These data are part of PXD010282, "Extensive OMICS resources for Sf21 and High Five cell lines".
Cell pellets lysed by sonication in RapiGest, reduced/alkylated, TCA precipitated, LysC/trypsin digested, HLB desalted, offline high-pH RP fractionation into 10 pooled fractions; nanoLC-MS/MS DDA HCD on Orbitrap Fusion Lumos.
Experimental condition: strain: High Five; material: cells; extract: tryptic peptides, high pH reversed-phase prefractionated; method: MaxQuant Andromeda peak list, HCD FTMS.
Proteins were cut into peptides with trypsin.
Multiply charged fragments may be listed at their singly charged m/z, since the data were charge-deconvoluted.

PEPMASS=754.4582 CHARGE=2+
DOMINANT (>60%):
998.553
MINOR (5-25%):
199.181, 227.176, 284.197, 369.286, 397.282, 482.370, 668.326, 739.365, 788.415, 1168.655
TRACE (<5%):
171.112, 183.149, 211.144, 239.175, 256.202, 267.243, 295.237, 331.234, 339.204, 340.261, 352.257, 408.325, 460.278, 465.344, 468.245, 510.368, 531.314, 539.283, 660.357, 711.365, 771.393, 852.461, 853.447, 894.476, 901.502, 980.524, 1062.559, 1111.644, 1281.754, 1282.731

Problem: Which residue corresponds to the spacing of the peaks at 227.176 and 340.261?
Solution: For a gap of 113.085, the match is leucine or isoleucine (L/I), with residue mass 113.084.

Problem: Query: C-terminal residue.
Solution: Lysine, i.e. K.

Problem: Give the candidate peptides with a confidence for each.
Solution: LLLGIPIQEAEALK
Match confidence: 0.99
Also possible: none in contention

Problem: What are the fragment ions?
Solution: int LG at 171.112, int IP-28 at 183.149, a2 at 199.181, int IP at 211.144, b2 at 227.176, int LLG at 284.197, y3 at 331.234, int PIQ at 339.204, b3 at 340.261, a4 at 369.286, b4 at 397.282, y4 at 460.278, int PIQE at 468.245, a5 at 482.370, b5 at 510.368, y5 at 531.314, int PIQEA at 539.283, y6 at 660.357, int PIQEAE at 668.326, y7-17 at 771.393, y7 at 788.415, y8 at 901.502, y9 at 998.553, y10 at 1111.644, y11 at 1168.655, y12 at 1281.754

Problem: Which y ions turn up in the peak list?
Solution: y3, y4, y5, y6, y7, y8, y9, y10, y11 and y12.

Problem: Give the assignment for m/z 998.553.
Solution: Peak at m/z 998.553, assigned y9: the last 9 residues (PIQEAEALK), charge 1+.

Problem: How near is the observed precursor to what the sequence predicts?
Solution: Theoretical m/z = 754.4583, thus error = -0.2 ppm.

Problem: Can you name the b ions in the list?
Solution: b2, b3, b4 and b5.